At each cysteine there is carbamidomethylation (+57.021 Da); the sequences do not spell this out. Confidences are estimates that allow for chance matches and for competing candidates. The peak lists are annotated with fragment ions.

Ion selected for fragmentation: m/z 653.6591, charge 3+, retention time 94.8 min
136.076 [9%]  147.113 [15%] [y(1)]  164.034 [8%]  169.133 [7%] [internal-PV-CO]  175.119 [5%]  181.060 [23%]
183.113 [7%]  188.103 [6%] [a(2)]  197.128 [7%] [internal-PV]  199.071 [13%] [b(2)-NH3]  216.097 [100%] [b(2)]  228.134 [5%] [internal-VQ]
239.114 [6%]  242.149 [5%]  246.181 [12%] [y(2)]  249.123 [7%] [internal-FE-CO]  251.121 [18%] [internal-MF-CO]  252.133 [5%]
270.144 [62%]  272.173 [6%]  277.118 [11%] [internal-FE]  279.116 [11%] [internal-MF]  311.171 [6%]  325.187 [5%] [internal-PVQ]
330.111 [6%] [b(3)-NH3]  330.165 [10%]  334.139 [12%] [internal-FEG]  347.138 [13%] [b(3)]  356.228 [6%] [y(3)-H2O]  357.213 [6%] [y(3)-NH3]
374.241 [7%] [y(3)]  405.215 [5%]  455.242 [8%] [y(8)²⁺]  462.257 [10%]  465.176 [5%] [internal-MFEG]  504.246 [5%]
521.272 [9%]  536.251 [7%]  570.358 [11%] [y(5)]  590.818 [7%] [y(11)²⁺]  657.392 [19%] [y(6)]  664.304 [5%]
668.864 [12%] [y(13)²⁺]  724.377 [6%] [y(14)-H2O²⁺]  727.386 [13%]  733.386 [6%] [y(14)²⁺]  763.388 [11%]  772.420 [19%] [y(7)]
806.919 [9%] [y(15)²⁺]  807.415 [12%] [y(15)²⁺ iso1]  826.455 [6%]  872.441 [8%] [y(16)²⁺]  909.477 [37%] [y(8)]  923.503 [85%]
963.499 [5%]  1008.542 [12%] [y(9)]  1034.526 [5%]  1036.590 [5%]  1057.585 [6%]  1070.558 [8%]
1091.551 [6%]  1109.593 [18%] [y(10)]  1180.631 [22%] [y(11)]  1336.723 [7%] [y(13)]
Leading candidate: SQMFEGVATVHDSPVQVK
Probability: 99%
Formula: C85H135N23O28S
Cleavages seen: 14 of 17
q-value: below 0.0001
Protein match: LIM and calponin homology domains-containing protein 1 (Limch1, Q3UH68)
Location: 591-608
Protein's organism: Mus musculus
Observed mass: 1957.955 Da
Order taken from the database: S1-Q2, G6-V7, P14-V15

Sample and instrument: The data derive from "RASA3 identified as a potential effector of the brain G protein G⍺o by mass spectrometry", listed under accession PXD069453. Sample organism: Mus musculus. Experimental condition: material: whole brain lysate immunoprecipitate; treatment: anti-Gαo IP, GTPγS; dose: 100 µM nucleotide; extract: gel plug in-gel tryptic digest. Peptides were produced with trypsin as the protease. MS/MS acquired on Q Exactive Plus.